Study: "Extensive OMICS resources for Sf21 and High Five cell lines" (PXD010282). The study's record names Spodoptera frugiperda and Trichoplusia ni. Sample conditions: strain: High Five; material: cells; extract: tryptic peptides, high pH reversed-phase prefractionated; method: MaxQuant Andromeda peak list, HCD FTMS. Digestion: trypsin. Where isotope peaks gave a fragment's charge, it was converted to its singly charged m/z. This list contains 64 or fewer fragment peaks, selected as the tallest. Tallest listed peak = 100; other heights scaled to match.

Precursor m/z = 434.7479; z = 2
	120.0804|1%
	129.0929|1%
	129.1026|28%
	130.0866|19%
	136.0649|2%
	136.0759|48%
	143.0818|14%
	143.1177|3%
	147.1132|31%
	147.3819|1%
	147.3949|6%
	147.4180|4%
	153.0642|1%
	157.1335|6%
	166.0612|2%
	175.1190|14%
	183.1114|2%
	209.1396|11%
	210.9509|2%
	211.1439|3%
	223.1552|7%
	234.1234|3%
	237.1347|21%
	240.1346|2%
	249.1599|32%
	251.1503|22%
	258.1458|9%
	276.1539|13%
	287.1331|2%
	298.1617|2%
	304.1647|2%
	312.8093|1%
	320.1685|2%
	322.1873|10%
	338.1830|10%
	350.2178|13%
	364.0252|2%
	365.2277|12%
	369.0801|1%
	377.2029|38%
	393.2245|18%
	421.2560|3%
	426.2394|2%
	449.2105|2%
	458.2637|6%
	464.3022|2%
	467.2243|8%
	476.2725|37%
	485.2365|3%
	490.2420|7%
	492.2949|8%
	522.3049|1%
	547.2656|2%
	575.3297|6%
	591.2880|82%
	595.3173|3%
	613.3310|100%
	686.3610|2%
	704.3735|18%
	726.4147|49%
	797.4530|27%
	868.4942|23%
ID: AALHVTEK (99%)
Mods: none | Calculated monoisotopic mass: 867.4814 Da | Mass error: -0.2 ppm | Intensity explained: 70% | Cleavages seen: 7 of 7 | Residues the ladder does not order: none
Labelled peaks: 613.3310 -> y5, 726.4147 -> y6, 377.2029 -> y3, 476.2725 -> y4, 147.1132 -> y1, 129.1026 -> y1-H2O, 797.4530 -> y7, 868.4942 -> p, 251.1503 -> LH internal, 237.1347 -> HV internal, 130.0866 -> y1-NH3, 393.2245 -> b4, 704.3735 -> b7-H2O, 143.0818 -> b2, 276.1539 -> y2, 350.2178 -> LHV internal, 365.2277 -> a4, 209.1396 -> HV-CO internal, 322.1873 -> ALH internal, 338.1830 -> HVT internal, 258.1458 -> y2-H2O, 467.2243 -> HVTE internal, 492.2949 -> b5, 223.1552 -> LH-CO internal, 458.2637 -> y4-H2O, 575.3297 -> b6-H2O, 421.2560 -> ALHV internal, 595.3173 -> y5-H2O, 298.1617 -> y5-H2O^2, 464.3022 -> a5, 426.2394 -> p-NH3^2